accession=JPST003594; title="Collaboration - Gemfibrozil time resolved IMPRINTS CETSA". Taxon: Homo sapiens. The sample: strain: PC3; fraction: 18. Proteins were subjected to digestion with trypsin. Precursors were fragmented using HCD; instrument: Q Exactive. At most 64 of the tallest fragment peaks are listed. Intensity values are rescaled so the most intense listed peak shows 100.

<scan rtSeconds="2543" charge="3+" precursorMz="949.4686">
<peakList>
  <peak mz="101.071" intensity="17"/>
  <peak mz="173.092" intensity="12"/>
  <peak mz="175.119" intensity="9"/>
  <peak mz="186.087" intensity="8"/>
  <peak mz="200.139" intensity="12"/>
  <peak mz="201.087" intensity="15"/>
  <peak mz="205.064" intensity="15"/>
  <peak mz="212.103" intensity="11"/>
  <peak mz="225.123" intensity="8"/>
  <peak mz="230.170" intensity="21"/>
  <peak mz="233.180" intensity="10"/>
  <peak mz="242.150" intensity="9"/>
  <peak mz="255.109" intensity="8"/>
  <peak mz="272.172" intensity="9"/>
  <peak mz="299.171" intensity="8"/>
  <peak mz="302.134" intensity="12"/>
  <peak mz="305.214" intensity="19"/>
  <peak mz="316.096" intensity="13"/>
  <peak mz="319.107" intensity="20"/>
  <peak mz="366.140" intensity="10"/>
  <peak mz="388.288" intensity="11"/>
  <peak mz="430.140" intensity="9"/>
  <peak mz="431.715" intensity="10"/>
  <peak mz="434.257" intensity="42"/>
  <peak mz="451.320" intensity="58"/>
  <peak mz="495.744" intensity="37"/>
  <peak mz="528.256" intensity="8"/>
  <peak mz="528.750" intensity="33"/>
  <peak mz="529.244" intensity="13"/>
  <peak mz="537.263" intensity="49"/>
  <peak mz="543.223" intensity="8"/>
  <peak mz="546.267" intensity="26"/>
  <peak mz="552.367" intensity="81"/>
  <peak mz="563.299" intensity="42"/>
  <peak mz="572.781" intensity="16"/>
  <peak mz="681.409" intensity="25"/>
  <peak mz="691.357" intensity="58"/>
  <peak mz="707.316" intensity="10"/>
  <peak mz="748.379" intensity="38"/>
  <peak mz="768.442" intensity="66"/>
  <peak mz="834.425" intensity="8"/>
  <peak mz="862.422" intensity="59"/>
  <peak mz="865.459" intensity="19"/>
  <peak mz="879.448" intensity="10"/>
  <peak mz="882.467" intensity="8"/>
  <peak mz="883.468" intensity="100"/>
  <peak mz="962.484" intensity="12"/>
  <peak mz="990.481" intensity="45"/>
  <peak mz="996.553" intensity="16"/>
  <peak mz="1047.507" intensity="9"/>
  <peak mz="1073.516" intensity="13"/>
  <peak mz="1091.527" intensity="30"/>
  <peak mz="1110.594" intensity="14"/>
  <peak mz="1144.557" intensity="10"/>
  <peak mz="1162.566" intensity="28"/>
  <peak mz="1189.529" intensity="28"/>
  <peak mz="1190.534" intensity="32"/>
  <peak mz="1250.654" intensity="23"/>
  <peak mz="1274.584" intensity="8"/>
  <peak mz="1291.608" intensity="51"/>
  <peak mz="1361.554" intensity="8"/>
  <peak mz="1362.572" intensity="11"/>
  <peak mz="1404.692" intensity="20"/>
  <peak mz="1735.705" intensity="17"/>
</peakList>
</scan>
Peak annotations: 101.071 [Q immonium], 173.092 [internal TA], 186.087 [internal QG], 201.087 [internal AE], 205.064 [internal GM(ox)], 242.150 [internal LQ], 299.171 [internal LQG], 302.134 [internal TAE], 305.214 [whole tag], 319.107 [internal GM(ox)N], 434.257 [b1], 451.320 [y1], 552.367 [y2], 563.299 [b2], 681.409 [y3], 691.357 [b3], 748.379 [b4], 768.442 [y4], 834.425 [a5], 862.422 [b5], 865.459 [y5-H2O], 883.468 [y5], 962.484 [a6], 990.481 [b6], 996.553 [y6], 1073.516 [b7-H2O], 1091.527 [b7], 1110.594 [y7], 1144.557 [b8-H2O], 1162.566 [b8], 1250.654 [y9-CH4SO], 1274.584 [b9-NH3], 1291.608 [b9], 1404.692 [b10]
Peptide call: (tmtpro)-EEQGNQTAELQGM(ox)NIDSETK(tmtpro)
Chance of being right: 99%
Molecular formula: C104[13C]14H194N28[15N]4O46S | Theoretical neutral mass: 2845.3897 Da | Protein's organism: Homo sapiens | Stretches of unproven order: Q11-M13